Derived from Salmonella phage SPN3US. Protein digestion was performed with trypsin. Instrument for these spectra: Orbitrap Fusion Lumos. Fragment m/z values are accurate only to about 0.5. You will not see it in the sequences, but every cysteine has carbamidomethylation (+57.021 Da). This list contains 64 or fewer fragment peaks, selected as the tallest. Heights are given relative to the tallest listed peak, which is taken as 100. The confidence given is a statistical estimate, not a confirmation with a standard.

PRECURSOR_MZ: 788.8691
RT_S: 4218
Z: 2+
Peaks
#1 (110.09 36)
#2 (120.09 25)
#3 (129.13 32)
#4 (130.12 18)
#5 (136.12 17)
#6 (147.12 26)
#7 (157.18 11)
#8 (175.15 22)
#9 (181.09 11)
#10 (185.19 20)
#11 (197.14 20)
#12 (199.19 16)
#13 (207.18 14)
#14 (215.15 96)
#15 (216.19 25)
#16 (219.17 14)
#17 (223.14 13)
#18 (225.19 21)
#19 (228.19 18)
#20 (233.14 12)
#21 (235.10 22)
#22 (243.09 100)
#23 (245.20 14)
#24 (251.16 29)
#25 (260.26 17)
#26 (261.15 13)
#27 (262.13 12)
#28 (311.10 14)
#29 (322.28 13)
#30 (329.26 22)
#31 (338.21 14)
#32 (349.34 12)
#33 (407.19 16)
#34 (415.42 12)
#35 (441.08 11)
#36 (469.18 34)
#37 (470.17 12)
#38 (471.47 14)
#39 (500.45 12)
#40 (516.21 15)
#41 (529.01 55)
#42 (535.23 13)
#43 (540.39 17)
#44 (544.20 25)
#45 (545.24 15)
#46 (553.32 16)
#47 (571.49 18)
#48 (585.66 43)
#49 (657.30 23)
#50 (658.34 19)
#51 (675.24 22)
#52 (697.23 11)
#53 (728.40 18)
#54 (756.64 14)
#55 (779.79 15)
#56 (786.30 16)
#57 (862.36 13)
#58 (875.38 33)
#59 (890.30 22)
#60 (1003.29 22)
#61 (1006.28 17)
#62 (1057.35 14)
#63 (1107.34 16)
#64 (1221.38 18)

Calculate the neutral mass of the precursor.
Take the m/z, subtract 1.00728, multiply what remains by 2, and you get 1575.724 Da.

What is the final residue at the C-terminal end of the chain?
E, that is, glutamate.

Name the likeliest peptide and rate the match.
- ELINTMGDYAHIAE [firm]

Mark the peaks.
243.09 = b2, 215.15 = a2, 110.09 = imm. H, 469.18 = y4, 875.38 = y8, 225.19 = b2-H2O, 571.49 = b5, 1221.38 = y11, 540.39 = y5, 136.12 = imm. Y, 1006.28 = y9, 1107.34 = y10, 553.32 = b5-H2O, 779.79 = precursor-H2O++, 219.17 = y2, 338.21 = b3-H2O

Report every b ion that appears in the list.
b2 and b5.

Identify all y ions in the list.
y2, y4, y5, y8, y9, y10 and y11.

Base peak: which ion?
Assignment for m/z 243.09: b2, i.e. the first 2 residues (EL), charge 1+.

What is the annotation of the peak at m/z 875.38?
m/z 875.38 is due to y8, that is, the last 8 residues (GDYAHIAE), charge 1+.